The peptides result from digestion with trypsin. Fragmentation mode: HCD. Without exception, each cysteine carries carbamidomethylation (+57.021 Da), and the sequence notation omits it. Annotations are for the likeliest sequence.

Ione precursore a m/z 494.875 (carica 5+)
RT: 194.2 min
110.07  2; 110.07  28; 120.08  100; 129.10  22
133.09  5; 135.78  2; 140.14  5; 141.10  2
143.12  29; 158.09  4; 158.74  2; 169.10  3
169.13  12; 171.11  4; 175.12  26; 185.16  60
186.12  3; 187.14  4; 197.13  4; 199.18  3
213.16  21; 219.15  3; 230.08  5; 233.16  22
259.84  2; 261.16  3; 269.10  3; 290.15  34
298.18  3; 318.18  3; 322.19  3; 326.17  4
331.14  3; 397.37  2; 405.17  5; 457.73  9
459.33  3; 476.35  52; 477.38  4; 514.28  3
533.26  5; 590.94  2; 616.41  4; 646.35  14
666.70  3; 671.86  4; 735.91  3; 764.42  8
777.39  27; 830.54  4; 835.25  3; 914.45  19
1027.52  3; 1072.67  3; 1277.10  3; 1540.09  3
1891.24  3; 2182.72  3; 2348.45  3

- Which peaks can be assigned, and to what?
  175.12 [y1 +R] | 290.15 [y2 +D] | 405.17 [y3 +D] | 533.26 [y4 +K] | 646.35 [y5 +L] | 777.39 [y6 +M] | 914.45 [y7 +H] | 457.73 [y7²⁺] | 1027.52 [y8 +L] | 514.28 [y8²⁺] | 671.86 [y11²⁺ +TTL] | 735.91 [y12²⁺ +K] | 764.42 [y13²⁺ +G] | 666.70 [y18³⁺] | 213.16 [b2 +LV] | 158.09 [y1-NH3] | 185.16 [a2] | 143.12 [int. LG-CO] | 171.11 [int. LG] | 186.12 [int. GK] | 230.08 [int. DN] | 233.16 [int. FL-CO] | 261.16 [int. FL] | 269.10 [int. HM] | 318.18 [int. FLG] | 110.07 [immonium H] | 120.08 [immonium F]

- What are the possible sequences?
  #1 LVFLGLDNAGKTTLLHMLKDDR (99%)